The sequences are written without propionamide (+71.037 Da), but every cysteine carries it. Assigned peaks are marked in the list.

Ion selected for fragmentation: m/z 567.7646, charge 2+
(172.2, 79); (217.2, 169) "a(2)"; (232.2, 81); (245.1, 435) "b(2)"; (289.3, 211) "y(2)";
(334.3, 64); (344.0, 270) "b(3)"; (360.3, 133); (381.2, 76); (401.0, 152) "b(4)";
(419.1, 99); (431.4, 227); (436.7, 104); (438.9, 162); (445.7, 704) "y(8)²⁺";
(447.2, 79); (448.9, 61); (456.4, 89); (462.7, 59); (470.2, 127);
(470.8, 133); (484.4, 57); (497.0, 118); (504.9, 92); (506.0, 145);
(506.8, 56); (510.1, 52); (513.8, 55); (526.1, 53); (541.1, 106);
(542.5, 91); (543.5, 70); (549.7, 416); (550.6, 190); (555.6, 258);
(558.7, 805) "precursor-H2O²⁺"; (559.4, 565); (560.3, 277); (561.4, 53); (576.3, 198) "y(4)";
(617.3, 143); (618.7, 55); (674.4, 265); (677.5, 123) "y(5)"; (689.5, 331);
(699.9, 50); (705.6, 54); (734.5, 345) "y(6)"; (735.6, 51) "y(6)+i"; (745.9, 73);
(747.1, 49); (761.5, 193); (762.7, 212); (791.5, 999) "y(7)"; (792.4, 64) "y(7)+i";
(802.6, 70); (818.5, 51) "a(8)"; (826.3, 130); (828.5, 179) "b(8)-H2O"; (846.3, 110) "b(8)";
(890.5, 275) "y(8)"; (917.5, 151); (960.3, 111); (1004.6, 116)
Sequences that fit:
#1 DEVGGTCLNR: very high
Mods: only the fixed ones; Elemental formula: C44H75N15O18S; Theoretical neutral mass: 1133.5135 Da; Precursor error: +1.0 ppm; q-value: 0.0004; Protein match: Dihydrolipoyl dehydrogenase (lpdA, A0A4P9CBA1); Location: 32-41; Observed mass: 1133.515 Da

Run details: Sample origin: Eubacterium maltosivorans. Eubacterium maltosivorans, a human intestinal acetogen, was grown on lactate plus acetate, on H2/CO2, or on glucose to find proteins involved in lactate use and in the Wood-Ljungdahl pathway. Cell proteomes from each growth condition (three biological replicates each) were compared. Conditions of this sample: material: cells; time: late exponential phase. Enzyme used for proteolysis: trypsin. Instrument: LTQ Orbitrap; fragmentation: CID. Fragment tolerance: 0.5 m/z.